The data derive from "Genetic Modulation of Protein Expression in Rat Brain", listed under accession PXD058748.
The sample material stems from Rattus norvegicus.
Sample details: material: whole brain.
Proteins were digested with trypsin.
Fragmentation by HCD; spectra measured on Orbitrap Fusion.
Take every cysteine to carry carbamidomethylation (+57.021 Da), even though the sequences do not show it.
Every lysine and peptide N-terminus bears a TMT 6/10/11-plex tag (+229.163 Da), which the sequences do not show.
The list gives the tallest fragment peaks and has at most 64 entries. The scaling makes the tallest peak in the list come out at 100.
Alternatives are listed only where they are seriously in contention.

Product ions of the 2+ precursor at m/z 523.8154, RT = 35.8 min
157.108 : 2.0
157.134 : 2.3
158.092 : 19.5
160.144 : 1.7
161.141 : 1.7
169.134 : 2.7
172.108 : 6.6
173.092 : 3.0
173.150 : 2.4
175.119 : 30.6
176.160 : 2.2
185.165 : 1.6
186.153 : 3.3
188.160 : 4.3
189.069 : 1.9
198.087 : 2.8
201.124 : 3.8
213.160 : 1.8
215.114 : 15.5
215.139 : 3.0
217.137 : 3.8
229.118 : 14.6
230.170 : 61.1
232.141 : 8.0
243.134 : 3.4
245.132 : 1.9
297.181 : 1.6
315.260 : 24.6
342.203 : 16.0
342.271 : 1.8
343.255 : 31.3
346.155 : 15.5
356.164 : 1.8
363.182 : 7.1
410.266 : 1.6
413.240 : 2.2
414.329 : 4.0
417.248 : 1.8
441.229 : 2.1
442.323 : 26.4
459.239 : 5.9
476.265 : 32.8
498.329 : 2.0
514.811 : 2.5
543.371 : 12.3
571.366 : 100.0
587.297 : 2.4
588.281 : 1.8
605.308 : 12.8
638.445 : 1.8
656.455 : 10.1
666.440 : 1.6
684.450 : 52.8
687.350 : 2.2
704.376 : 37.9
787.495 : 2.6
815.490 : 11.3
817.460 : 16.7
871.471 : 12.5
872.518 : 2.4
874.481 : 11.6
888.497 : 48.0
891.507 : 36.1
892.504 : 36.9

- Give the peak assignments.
  y(1)+ +R (175.119), y(2)+ +G (232.141), y(3)+ +M (363.182), y(4)+ +L (476.265), y(5)+ +E (605.308), y(6)+ +V (704.376), b(1)+ +I (343.255), b(2)+ +V (442.323), b(3)+ +E (571.366), b(4)+ +L (684.450), b(5)+ +M (815.490), b(6)+ +G (872.518), y(1)-H2O+ (157.108), y(1)-NH3+ (158.092), y(2)-NH3+ (215.114), y(3)-NH3+ (346.155), y(4)-NH3+ (459.239), y(5)-H2O+ (587.297), y(5)-NH3+ (588.281), y(6)-NH3+ (687.350), b(4)-H2O+ (666.440), a(1)+ (315.260), a(2)+ (414.329), a(3)+ (543.371), a(4)+ (656.455), a(5)+ (787.495), p-H2O++ (514.811), int(MG) (189.069), int(VE-CO) (201.124), int(EL-CO) (215.139), int(LM-CO) (217.137), int(VE) (229.118), int(EL) (243.134), int(LM) (245.132), int(VEL) (342.203), tag ion (230.170)

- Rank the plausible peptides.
  1. IVELMGR [99%]